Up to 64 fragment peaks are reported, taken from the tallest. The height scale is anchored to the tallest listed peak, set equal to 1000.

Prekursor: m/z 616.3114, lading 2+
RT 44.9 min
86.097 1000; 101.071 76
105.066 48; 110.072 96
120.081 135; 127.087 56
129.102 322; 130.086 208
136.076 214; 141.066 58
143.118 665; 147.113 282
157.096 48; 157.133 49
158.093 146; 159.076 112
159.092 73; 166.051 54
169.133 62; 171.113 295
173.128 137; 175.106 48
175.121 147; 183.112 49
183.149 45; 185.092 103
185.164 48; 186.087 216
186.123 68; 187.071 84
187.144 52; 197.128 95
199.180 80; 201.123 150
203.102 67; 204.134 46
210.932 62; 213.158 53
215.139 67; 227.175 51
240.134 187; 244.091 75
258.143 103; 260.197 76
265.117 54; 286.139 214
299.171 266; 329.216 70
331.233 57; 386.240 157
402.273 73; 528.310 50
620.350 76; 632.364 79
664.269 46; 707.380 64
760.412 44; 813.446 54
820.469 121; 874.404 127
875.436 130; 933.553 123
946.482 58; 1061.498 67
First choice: GLDADQTEAAIK [99%]
Mods: none
Molecular formula: C51H86N14O21
Monoisotopic mass: 1230.6092 Da
Mass error: -0.8 ppm
Intensity explained: 50%
Backbone bonds with an ion: 9 of 11
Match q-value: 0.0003
Observed mass: 1230.608 Da
Order not fixed by the main ion series: G1-L2, T7-E8
Annotation: 147.11 y(1), 260.20 y(2), 331.23 y(3), 402.27 y(4), 632.36 y(6), 760.41 y(7), 875.44 y(8), 946.48 y(9), 1061.50 y(10), 171.11 b(2), 286.14 b(3), 129.10 y(1)-H2O, 130.09 y(1)-NH3, 143.12 a(2), 258.14 a(3), 159.08 int(DA-CO), 187.07 int(DA), 244.09 int(DQ), 86.10 L/I immonium, 101.07 Q immonium

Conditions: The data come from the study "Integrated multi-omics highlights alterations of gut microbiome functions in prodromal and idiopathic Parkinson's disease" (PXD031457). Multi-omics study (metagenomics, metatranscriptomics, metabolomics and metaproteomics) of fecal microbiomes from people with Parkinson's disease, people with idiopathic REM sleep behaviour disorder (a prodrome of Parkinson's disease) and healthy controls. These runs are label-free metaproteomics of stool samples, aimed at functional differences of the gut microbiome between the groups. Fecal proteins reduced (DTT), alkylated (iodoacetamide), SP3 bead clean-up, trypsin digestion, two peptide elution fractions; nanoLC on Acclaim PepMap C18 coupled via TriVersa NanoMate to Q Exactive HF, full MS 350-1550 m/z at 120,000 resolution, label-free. Sample details: organism: human gut metagenome; material: feces. The sample was digested using trypsin. The peptides were measured on Q Exactive HF.